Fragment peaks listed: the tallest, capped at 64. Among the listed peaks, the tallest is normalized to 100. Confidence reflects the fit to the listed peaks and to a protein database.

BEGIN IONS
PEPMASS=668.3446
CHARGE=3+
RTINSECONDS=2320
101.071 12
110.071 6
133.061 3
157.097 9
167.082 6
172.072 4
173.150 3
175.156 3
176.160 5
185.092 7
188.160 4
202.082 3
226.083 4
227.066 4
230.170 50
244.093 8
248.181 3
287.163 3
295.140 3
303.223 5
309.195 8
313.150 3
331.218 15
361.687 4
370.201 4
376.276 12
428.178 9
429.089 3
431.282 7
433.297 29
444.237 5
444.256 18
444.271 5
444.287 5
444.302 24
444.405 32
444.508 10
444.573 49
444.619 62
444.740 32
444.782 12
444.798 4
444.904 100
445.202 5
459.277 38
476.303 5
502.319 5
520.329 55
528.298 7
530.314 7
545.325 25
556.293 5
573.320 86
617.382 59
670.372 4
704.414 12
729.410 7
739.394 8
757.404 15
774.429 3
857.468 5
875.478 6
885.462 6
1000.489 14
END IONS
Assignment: [+229.1629]-TQNPSQDQGNSPSGK[+229.1629]
Assignment confidence: very high
Mods: a TMT 6/10/11-plex tag on the N-terminus and a TMT 6/10/11-plex tag on K15
Chemical formula: C76[13C]8H137N23[15N]2O31
Theoretical neutral mass: 2002.0121 Da
Backbone bonds with an ion: 13 of 14
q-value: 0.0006
Order taken from the database: G9-N10
Ion assignments: 573.32 = b3, 617.38 = y4, 520.33 = y3, 230.17 = whole tag, 459.28 = b2, 433.30 = y2, 545.33 = a3, 757.40 = b5, 331.22 = b1, 1000.49 = b7, 704.41 = y5, 376.28 = y1, 101.07 = immonium Q, 157.10 = internal PS-CO, 428.18 = internal PSQD, 309.20 = y4 2+, 739.39 = b5-H2O, 244.09 = internal QD, 185.09 = internal PS, 431.28 = a2, 729.41 = a5, 875.48 = y7, 885.46 = b6, 167.08 = internal PS-H2O, 857.47 = y7-H2O, 556.29 = b3-NH3, 502.32 = y3-H2O, 303.22 = a1, 670.37 = b4, 172.07 = internal GN, 313.15 = internal PSQ, 295.14 = internal PSQ-H2O, 202.08 = internal NS

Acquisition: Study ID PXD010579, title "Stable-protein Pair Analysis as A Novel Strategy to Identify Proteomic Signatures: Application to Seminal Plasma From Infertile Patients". This one is from Homo sapiens. Sample details: material: seminal plasma. Cleaved with trypsin. The measurements used LTQ Orbitrap Velos as the mass spectrometer and HCD for fragmentation.